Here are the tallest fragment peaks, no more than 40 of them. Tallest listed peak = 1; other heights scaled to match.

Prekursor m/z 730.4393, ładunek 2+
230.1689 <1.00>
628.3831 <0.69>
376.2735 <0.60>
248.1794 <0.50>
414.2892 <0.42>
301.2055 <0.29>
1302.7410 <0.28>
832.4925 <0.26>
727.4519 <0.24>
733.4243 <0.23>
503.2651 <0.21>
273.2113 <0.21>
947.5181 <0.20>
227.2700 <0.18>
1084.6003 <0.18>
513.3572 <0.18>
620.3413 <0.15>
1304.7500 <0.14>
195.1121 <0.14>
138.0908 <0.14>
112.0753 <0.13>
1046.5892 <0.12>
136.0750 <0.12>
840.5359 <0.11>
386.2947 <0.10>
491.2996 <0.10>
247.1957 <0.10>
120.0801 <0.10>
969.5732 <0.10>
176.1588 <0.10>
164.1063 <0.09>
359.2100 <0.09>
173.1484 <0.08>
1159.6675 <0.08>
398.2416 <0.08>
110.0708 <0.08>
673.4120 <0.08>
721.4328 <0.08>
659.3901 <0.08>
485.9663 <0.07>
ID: [TMT6plex]-ALVDVIEDK[TMT6plex] (70%) or [TMT6plex]-ALVDVLEDK[TMT6plex] (25%)
Measured neutral mass: 1458.864 Da
Identified fragments (first sequence):
230.1689 <1.00> <whole tag>
628.3831 <0.69> <b4>
376.2735 <0.60> <y1>
248.1794 <0.50> <none>
414.2892 <0.42> <b2>
301.2055 <0.29> <b1>
1302.7410 <0.28> <none>
832.4925 <0.26> <y5>
727.4519 <0.24> <b5>
733.4243 <0.23> <y4>
503.2651 <0.21> <none>
273.2113 <0.21> <a1>
947.5181 <0.20> <y6>
227.2700 <0.18> <none>
1084.6003 <0.18> <b8>
513.3572 <0.18> <b3>
620.3413 <0.15> <y3>
1304.7500 <0.14> <none>
195.1121 <0.14> <none>
138.0908 <0.14> <none>
112.0753 <0.13> <none>
1046.5892 <0.12> <y7>
136.0750 <0.12> <none>
840.5359 <0.11> <b6>
386.2947 <0.10> <a2>
491.2996 <0.10> <y2>
247.1957 <0.10> <none>
120.0801 <0.10> <none>
969.5732 <0.10> <b7>
176.1588 <0.10> <none>
164.1063 <0.09> <none>
359.2100 <0.09> <none>
173.1484 <0.08> <none>
1159.6675 <0.08> <y8>
398.2416 <0.08> <none>
110.0708 <0.08> <none>
673.4120 <0.08> <none>
721.4328 <0.08> <parent-H2O++>
659.3901 <0.08> <none>
485.9663 <0.07> <none>

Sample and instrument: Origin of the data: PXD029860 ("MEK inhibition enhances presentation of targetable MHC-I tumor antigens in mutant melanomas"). Sample origin: Homo sapiens. Sample conditions: strain: SK-MEL-28; material: melanoma cells. Digestion of the proteins employed trypsin. Fragment spectra were generated by HCD and measured on Orbitrap Exploris 480.